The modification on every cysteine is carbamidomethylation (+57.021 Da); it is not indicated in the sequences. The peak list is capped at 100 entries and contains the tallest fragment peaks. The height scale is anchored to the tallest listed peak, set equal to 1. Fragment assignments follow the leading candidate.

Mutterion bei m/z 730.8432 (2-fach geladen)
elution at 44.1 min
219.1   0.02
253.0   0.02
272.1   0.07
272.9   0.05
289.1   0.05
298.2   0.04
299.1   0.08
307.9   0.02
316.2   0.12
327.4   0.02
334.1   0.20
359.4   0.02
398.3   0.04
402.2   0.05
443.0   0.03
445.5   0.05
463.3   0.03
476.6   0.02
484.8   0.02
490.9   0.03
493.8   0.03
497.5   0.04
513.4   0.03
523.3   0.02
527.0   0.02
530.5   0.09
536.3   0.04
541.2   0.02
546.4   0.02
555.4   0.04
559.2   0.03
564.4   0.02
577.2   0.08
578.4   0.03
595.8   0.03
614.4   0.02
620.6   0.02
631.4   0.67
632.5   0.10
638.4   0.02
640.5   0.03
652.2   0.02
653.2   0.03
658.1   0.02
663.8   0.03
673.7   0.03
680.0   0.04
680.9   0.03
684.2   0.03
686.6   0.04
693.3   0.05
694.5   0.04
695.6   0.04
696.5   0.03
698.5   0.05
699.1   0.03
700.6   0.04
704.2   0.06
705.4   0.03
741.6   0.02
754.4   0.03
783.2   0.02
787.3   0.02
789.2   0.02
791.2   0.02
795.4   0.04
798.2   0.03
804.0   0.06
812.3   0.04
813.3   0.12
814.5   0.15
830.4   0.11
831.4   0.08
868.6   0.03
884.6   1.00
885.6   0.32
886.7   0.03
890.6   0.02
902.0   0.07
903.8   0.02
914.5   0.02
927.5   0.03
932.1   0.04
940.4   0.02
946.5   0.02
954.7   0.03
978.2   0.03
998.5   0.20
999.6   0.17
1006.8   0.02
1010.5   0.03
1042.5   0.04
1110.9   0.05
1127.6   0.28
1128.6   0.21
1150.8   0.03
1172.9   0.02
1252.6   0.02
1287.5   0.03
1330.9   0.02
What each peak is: y2 at 289.1, b2-H2O at 316.2, b2 at 334.1, y3 at 402.2, b4-H2O at 559.2, b4 at 577.2, b4 13C at 578.4, y5 at 631.4, y5 13C at 632.5, b7-H2O at 812.3, b7-NH3 at 813.3, b7 at 830.4, y8 at 884.6, y8 13C at 885.6, b8-NH3 at 914.5, y9 at 998.5, b9-NH3 at 1042.5, y10 at 1127.6, y10 13C at 1128.6
Sequences that fit:
* DW(diox)ENPGVTQLNR [fairly high, 90%]
Formula: C61H93N19O23
Calculated mass: 1459.6692 Da
Bond coverage: 6 of 11
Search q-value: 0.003
Protein match: Beta-galactosidase (lacZ, P00722)
Order not fixed by the main ion series: D1-W2, P5-V7, T8-Q9, N11-R12

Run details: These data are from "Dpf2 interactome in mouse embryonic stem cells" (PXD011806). The material is from Mus musculus. Experimental condition: strain: E14; material: embryonic stem cells; extract: formaldehyde cross-linked FLAG affinity purification eluate, all gel bands. Proteolysis: trypsin. For these measurements the instrument was LTQ Orbitrap Velos and fragmentation was done by CID. Fragment masses are of low resolution, good to about 0.5 m/z.